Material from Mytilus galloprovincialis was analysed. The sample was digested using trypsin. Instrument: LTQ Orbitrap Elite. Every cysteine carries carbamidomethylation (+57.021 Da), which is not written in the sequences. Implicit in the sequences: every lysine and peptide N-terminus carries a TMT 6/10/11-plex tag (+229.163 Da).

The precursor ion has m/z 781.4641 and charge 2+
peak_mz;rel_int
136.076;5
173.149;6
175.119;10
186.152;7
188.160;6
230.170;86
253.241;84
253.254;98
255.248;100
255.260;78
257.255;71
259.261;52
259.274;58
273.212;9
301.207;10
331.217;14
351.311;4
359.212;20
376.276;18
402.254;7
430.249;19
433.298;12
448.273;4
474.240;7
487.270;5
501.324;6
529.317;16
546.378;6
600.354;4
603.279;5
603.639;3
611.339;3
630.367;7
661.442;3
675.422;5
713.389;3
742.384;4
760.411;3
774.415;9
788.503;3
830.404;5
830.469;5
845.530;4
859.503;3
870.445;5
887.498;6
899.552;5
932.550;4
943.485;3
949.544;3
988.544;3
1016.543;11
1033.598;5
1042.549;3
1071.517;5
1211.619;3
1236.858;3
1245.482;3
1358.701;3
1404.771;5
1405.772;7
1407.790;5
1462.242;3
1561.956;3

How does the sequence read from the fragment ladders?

Neutral mass 1560.914 Da (precursor m/z 781.4641, 2+).

Start at 19.018 (water plus a proton) and follow the y series from the C-terminus:
y1 376.276: +357.258 = K(+229.16)
y2 433.298: +57.022 = G
y3 546.378: +113.080 = L/I
y4 675.422: +129.044 = E
y5 788.503: +113.081 = L/I
y6 845.530: +57.027 = G
y7 932.550: +87.020 = S
y8 1033.598: +101.048 = T
The gap from the last y ion to the whole peptide (MH+) is 528.32, which corresponds to maybe L/I + W, after taking off the terminal +229.16; order not shown

Beginning at a proton (1.007), read the b ions from the N-terminus:
b1 359.212: +358.205 = E with the terminal +229.16
b2 430.249: +71.037 = A
b3 529.317: +99.068 = V
b4 630.367: +101.050 = T
b6 774.415: +144.048 = maybe G + S; order not shown
b7 887.498: +113.083 = L/I
b8 1016.543: +129.045 = E
MH+ minus water minus the last b ion: 527.37 = residues left unassigned

matched_peptide = EAVTSGLEIGK; calculated_mass = 1560.913 Da. The mass differences alone cannot distinguish L from I.

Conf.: 99%
Fragment ions:
376.276 y1
433.298 y2
546.378 y3
675.422 y4
788.503 y5
845.530 y6
932.550 y7
1033.598 y8
359.212 b1
430.249 b2
529.317 b3
630.367 b4
774.415 b6
887.498 b7
1016.543 b8
331.217 a1
402.254 a2
501.324 a3
859.503 a7
988.544 a8
230.170 intact tag